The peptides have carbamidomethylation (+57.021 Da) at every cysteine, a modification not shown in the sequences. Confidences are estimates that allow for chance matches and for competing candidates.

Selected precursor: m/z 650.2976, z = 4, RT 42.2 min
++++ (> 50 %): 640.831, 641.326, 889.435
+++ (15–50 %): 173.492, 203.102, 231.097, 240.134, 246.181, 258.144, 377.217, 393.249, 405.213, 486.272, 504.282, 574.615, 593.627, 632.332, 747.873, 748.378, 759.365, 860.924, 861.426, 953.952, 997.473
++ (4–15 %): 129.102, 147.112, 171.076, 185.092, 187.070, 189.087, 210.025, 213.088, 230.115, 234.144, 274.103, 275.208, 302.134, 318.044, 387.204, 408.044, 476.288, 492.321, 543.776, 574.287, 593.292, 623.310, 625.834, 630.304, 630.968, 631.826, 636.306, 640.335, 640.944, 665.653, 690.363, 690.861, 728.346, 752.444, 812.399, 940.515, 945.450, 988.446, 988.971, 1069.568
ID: TEADSTSEGPEDEAQRGQSTHLPR
Conf.: 0.90
Modified residues: none
Monoisotopic mass: 2597.1590 Da
Share of listed intensity explained: 40%
Backbone bonds with an ion: 10 of 23
Protein: Inverted formin-2 (Inf2, Q0GNC1)
Species: Mus musculus
Measured neutral mass: 2597.161 Da
Residues whose order the peaks leave open: T1-E2, D4-T6, A14-R24
Fragment annotation: y11++ = 625.834, y12++ = 690.363, y13++ = 747.873, y14++ = 812.399, y15++ = 860.924, y15+++ = 574.287, y16++ = 889.435, y16+++ = 593.292, y17++ = 953.952, y17+++ = 636.306, y18++ = 997.473, b2+ = 231.097, b3+ = 302.134, y17-NH3++ = 945.450, y18-NH3++ = 988.971, b2-H2O+ = 213.088, a2+ = 203.102, int. ADS = 274.103, y16+++ 13C = 593.627, y12++ 13C = 690.861, y13++ 13C = 748.378, y15++ 13C = 861.426

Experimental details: Material from Mus musculus was analysed. Peptides were produced with trypsin as the protease. Instrument used: Orbitrap Fusion Lumos. Fragmentation used: HCD.